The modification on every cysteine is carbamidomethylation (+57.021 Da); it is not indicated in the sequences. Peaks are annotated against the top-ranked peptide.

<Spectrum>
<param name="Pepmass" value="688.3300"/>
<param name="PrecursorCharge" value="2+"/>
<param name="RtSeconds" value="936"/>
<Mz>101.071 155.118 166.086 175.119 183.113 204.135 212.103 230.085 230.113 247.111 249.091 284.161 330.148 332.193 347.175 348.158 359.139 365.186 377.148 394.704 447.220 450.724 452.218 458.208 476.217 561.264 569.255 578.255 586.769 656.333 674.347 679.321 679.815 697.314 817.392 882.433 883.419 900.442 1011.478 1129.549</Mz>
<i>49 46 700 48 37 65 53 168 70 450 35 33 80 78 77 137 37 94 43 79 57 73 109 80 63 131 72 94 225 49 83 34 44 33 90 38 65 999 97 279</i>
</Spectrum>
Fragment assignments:
204.135  y2 +GK
332.193  y3 +Q
447.220  y4 +D
561.264  y5 +N
674.347  y6 +I
900.442  y8 +PE
450.724  y8++
1129.549  y10 +TQ
247.111  b2 +VM[Oxidation]
348.158  b3 +T
476.217  b4 +Q
656.333  y6-H2O
882.433  y8-H2O
883.419  y8-NH3
1011.478  y9-NH3
183.113  b2-CH4SO
284.161  b3-CH4SO
330.148  b3-H2O
458.208  b4-H2O
679.321  p-H2O++
679.815  p-NH3++
212.103  internal TQ-H2O
230.113  internal TQ
249.091  internal M[Oxidation]T
359.139  internal M[Oxidation]TQ-H2O
377.148  internal M[Oxidation]TQ
569.255  internal PEIND
697.314  internal PEINDQ
101.071  imm Q
Sequence: VM[Oxidation]TQPEINDQGK
ID confidence: almost certain
Elemental formula: C56H94N16O22S
Theoretical neutral mass: 1374.6449 Da
Intensity explained: 66%
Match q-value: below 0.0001
From protein: Outer membrane protein assembly factor BamA (bamA, Q7N8N9)
Species: Photorhabdus laumondii
Precursor neutral mass: 1374.645 Da
Order not shown by the fragments: V1-M2, P5-E6, G11-K12

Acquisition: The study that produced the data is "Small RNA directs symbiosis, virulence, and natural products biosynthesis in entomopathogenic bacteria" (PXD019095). The specimen is from Photorhabdus laumondii. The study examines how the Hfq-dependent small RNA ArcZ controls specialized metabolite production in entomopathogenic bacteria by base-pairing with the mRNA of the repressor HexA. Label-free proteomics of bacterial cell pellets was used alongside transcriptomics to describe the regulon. The enzyme used for digestion was trypsin. MS instrument: Q Exactive.